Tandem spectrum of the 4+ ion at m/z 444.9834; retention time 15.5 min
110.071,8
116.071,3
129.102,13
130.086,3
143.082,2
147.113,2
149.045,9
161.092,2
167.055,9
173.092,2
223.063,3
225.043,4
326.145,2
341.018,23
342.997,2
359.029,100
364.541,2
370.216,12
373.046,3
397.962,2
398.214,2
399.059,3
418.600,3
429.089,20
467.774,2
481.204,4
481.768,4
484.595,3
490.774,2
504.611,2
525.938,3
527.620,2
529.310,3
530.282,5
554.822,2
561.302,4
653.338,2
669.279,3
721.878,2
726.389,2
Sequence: STHLDDARRQHIAEK
Chance of being right: 90%
PTMs: none | Molecular formula: C73H121N27O25 | Precursor error: +1.0 ppm | Bond coverage: 4 of 14 | Protein match: Protein Niban 2 (NIBAN2, Q96TA1) | Taxon: Homo sapiens | Measured neutral mass: 1775.904 Da | Residues whose order the peaks leave open: S1-T2, L4-D6, A7-E14
Matched peaks: 110.071 -> imm. H | 129.102 -> y1-H2O | 130.086 -> y1-NH3 | 147.113 -> y1 | 161.092 -> a2 | 326.145 -> b3 | 370.216 -> y9+++ | 397.962 -> y13++++ | 398.214 -> y13++++ isotope | 484.595 -> y12+++ | 530.282 -> y13+++ | 554.822 -> y9++ | 669.279 -> b6 | 726.389 -> y12++

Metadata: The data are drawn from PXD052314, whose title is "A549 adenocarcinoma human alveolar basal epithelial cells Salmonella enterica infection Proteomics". Species listed for the study: Escherichia coli and Homo sapiens. The workflow contained no protease digestion step. How were the spectra acquired? On Orbitrap Exploris 480, using HCD.